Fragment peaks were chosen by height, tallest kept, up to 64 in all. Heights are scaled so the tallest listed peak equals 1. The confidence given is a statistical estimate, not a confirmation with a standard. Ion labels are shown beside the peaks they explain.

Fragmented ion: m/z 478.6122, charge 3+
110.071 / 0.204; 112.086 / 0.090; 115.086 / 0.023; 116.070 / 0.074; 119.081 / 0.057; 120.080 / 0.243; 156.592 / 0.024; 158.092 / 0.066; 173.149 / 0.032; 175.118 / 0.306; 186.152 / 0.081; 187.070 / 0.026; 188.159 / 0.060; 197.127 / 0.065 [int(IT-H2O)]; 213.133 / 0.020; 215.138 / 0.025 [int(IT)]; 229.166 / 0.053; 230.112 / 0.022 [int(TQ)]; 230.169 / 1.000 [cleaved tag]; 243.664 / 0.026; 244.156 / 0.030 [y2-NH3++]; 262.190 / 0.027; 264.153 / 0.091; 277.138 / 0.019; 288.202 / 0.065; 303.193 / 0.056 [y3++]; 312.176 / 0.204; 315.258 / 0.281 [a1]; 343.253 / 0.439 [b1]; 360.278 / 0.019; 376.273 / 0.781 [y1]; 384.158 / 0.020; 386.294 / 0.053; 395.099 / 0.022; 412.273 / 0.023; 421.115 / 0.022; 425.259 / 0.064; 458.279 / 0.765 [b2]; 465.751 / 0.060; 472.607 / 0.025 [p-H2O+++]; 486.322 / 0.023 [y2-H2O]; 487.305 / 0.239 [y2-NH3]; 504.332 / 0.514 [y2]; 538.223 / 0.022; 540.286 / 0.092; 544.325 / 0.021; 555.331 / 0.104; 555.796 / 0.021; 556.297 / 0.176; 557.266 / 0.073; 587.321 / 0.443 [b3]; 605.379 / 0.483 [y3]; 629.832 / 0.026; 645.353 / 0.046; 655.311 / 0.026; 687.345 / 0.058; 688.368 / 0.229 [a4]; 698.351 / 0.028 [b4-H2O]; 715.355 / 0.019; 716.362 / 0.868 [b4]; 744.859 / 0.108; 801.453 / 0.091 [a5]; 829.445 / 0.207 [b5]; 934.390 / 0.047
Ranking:
* (tmt)-LDEEITQK(tmt) - 99%
PTMs: a TMT 6/10/11-plex tag on the N-terminus and a TMT 6/10/11-plex tag on K8 | Calculated mass: 1432.8179 Da | Share of listed intensity explained: 69% | Protein's organism: Rattus norvegicus | Measured neutral mass: 1432.815 Da
Likely co-fragmented peptide: (tmt)-IPDGERVDFDDIHR (4+), giving y1 175.118, y2 312.176, y3 425.259, y4 540.286, b3 555.331, y5 655.311

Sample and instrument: Species in the dataset: Mus musculus and Rattus norvegicus. The proteins underwent trypsin digestion. Instrument used: Q Exactive HF.